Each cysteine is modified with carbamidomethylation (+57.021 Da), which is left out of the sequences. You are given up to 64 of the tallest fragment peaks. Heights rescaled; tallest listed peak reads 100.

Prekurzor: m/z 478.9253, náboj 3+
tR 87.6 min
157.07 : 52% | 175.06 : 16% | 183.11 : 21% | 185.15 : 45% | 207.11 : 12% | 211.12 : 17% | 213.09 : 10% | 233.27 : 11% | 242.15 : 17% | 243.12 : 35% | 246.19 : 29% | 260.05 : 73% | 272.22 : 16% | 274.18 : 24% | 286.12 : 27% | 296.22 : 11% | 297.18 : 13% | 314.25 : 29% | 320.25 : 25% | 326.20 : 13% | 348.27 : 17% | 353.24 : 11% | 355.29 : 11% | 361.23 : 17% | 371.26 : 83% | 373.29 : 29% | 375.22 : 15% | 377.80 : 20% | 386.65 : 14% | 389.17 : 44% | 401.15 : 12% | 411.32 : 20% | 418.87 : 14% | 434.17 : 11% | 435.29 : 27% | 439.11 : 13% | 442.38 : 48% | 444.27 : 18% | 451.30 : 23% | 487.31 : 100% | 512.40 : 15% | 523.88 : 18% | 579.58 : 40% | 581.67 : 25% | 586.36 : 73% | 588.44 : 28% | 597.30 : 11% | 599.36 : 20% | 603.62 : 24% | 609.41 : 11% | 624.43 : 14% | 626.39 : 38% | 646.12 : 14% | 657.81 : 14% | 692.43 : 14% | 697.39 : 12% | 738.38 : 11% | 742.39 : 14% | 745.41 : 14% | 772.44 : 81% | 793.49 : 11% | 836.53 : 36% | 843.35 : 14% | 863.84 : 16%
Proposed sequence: MQEPLPLNTHVR
Posterior probability: 99%
Bonds covered: 8 of 11 | Protein: Replication Factor A 28 kDa subunit, putative (CGC20_30050, A0A3Q8IDB6) | Protein positions: 109-120 | Observed mass: 1433.754 Da | Order taken from the database: M1-Q2, P4-L5, P6-L7
Fragment assignments: 260.05 (b2); 157.07 (y1-H2O); 389.17 (b3); 626.39 (y5); 836.53 (y7); 243.12 (b2-NH3); 588.44 (y10++); 274.18 (y2); 411.32 (y3); 599.36 (b5); 523.88 (y9++); 242.15 (b2-H2O); 361.23 (a3 or y6-H2O++); 175.06 (y1); 512.40 (y4); 418.87 (y7++)

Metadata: The sample was prepared from Leishmania donovani. Mid-log promastigotes lysed in SDS/urea buffer; S-Trap trypsin digestion or short-run SDS-PAGE in-gel digestion with trypsin or chymotrypsin; C18 desalting; nanoLC (180 min gradient, C18) on LTQ-Orbitrap Velos Pro, top-20 DDA with dynamic exclusion. The sample: strain: HU3; material: promastigote cells; time: mid-logarithmic growth phase; medium: RPMI with 10% fetal bovine serum and hemin. Enzyme: trypsin. MS instrument: LTQ Orbitrap Velos. Fragment masses are of low resolution, good to about 0.5 m/z.